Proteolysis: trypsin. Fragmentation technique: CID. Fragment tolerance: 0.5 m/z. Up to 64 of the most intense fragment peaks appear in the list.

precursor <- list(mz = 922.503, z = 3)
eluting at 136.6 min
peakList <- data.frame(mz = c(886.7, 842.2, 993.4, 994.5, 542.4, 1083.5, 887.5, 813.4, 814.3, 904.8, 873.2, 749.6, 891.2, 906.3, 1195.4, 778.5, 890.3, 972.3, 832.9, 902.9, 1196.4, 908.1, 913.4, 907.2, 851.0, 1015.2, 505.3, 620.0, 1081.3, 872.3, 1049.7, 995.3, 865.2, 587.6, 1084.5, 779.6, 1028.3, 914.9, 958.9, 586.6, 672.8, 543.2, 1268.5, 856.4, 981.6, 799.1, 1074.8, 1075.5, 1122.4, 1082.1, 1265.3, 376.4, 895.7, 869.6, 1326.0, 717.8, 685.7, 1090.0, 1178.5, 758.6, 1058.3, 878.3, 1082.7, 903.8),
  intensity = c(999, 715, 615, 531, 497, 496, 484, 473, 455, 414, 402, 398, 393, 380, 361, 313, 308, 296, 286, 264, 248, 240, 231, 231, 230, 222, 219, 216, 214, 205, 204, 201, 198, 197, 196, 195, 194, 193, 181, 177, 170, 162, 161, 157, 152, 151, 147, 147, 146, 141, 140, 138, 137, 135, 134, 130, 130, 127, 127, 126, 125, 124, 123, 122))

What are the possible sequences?
1) [+229.1629]-K[+229.1629]PQASLPGMEQFSGAC[+57.0215]LEK[+229.1629], probability 99%

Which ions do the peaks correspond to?
376.4 is y(1)+; 505.3 is y(2)+; 542.4 is b(6)++; 749.6 is b(10)++; 778.5 is y(4)+; 779.6 is y(4)+ 13C; 813.4 is b(11)++; 842.2 is y(13)++; 886.7 is b(12)++; 906.3 is y(6)+; 907.2 is y(6)+ 13C; 958.9 is b(14)++; 993.4 is y(7)+; 1074.8 is b(16)++; 1083.5 is b(6)+; 1084.5 is b(6)+ 13C; 1090.0 is y(18)++; 1195.4 is b(18)++; 1268.5 is y(9)+

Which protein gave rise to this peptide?
Actin cross-linking family 7 (Macf1, B1ARU4, Mus musculus), residues 3728 to 3746.

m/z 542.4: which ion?
The peak at m/z 542.4 is b(6)++: the first 6 residues (KPQASL), charge 2+.

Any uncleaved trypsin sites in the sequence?
There are none.

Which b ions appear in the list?
b6, b10, b11, b12, b14, b16 and b18.